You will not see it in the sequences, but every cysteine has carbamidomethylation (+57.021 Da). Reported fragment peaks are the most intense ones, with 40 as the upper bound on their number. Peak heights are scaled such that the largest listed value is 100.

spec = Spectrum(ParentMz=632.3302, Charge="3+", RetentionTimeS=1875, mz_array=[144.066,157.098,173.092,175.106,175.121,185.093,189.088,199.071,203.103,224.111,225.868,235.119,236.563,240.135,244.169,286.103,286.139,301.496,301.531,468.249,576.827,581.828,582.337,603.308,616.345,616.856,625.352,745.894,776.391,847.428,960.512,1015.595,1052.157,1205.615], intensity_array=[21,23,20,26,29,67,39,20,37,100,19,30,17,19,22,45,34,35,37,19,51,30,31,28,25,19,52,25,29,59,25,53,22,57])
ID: TTTTTALGSTLATERQDK [fairly high]
Calculated mass: 1893.9643 Da
Error: +2.3 ppm
Backbone bonds with an ion: 6 of 17
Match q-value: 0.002
Source protein: SCO5717 family growth-regulating ATPase (OGH68_27025, A0ABY6ICM0)
Residues: 658-675
Species: Streptomyces peucetius
Assigned peaks: 185.093 [b_2-H2O] | 847.428 [y_7] | 1205.615 [y_11] | 203.103 [b_2] | 286.139 [b_3-H2O] | 776.391 [y_6] | 603.308 [y_11 2+] | 175.106 [a_2] | 745.894 [y_14 2+] | 960.512 [y_8]

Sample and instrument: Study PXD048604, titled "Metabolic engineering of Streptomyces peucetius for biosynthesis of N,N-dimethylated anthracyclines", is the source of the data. Species of origin: Streptomyces peucetius subsp. caesius. Digestion was done with trypsin. The spectra come from Q Exactive HF, and fragmentation was by HCD.